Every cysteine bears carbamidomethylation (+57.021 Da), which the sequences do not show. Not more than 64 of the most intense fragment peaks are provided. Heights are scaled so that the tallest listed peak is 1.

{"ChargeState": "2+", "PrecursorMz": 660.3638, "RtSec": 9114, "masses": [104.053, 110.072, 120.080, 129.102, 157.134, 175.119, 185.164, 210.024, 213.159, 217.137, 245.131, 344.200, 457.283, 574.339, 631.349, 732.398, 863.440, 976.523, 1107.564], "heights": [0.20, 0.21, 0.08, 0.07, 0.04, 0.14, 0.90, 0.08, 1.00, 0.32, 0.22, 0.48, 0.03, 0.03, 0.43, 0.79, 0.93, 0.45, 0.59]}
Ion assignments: y1 at 175.12 | y6 at 631.35 | y7 at 732.40 | y8 at 863.44 | y9 at 976.52 | y10 at 1107.56 | b2 at 213.16 | b3 at 344.20 | b4 at 457.28 | a2 at 185.16 | internal ML-28 at 217.14 | internal ML at 245.13 | imm. M at 104.05
Peptide: LVMLMTGAQSIR
ID confidence: firm, 99%
Modifications: none; Elemental formula: C56H102N16O16S2; Bond coverage: 6 of 11; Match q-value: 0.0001; Protein: Aspartate--tRNA(Asp/Asn) ligase (aspS, Q88NJ4); Species: Pseudomonas putida; Neutral mass: 1318.713 Da; Residues whose order the peaks leave open: L1-V2, G7-I11

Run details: Sample source (organism): Pseudomonas putida KT2440. Experimental condition: strain: PaW85 (KT2440 isogenic); material: whole cells; genotype: truA deletion; medium: M9 glucose + casamino acids; time: mid-log phase. Protein cleavage by trypsin. MS/MS acquired on LTQ Orbitrap XL.